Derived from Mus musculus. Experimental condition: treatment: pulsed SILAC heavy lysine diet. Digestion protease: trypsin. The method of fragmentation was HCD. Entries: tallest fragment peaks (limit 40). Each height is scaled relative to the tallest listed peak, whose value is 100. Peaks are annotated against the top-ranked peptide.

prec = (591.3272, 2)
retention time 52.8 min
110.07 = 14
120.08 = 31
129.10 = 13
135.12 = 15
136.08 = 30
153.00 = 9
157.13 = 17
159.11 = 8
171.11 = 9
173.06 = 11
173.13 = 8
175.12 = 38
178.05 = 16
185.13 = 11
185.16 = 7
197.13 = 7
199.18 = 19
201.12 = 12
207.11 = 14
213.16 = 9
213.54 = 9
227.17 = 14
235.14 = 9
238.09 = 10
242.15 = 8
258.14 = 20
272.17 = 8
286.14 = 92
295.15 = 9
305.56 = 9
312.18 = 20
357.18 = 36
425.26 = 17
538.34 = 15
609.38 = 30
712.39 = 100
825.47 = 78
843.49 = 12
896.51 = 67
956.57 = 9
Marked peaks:
mz,ion
110.07,imm(H)
157.13,int. LA-CO
171.11,int. GL
173.06,b(2)+
175.12,y(1)+
185.13,int. LA
199.18,int. LI-CO
227.17,int. LI
242.15,int. GLA
258.14,a(3)+
286.14,b(3)+
295.15,y(2)-NH3+
312.18,y(2)+
357.18,b(4)+
425.26,y(3)+
538.34,y(4)+
609.38,y(5)+
712.39,y(6)+
825.47,y(7)+
896.51,y(8)+
Assignment: DGLALCALIHR
Reliability: 99%
Next best: none found
Mods: none | Elemental formula: C51H88N16O14S | Calculated mass: 1180.6387 Da | Share of listed intensity explained: 72% | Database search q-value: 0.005 | Source protein: Alpha-actinin-3 (Actn3, O88990) | Protein positions: 188-198